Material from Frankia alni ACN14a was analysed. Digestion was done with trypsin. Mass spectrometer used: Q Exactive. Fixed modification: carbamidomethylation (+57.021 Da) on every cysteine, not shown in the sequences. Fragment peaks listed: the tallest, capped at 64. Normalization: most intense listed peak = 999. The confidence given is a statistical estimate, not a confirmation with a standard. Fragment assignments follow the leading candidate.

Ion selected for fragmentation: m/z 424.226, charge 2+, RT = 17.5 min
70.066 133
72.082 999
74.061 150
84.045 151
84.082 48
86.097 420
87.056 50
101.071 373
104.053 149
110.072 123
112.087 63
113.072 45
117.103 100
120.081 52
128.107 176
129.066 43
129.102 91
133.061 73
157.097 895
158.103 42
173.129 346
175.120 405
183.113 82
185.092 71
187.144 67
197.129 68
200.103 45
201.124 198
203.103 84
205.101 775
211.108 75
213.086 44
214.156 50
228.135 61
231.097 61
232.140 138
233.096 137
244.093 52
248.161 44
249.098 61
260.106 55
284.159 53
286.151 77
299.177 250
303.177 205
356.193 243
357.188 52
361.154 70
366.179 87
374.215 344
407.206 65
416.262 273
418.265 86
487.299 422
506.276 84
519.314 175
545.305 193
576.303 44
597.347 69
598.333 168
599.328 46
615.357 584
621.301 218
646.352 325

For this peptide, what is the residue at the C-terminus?
Arginine, R.

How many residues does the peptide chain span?
A total of 7 residues.

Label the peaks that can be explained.
74.061 -> a_1 | 84.045 -> imm(Q-NH3) | 86.097 -> imm(L/I) | 101.071 -> imm(Q) | 104.053 -> imm(M) | 112.087 -> imm(R-NH3) | 175.120 -> y_1 | 205.101 -> a_2 | 233.096 -> b_2 | 286.151 -> y_2-NH3 | 303.177 -> y_2 | 357.188 -> y_3-NH3 | 361.154 -> b_3 | 374.215 -> y_3 | 487.299 -> y_4 | 598.333 -> y_5-NH3 | 615.357 -> y_5

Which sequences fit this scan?
TMQIAQR (very high, 98%)

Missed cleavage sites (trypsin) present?
Missed cleavages: none.

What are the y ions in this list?
y1, y2, y3, y4 and y5.

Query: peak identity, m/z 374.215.
m/z 374.215 is assigned as y_3, that is, the last 3 residues (AQR), charge 1+.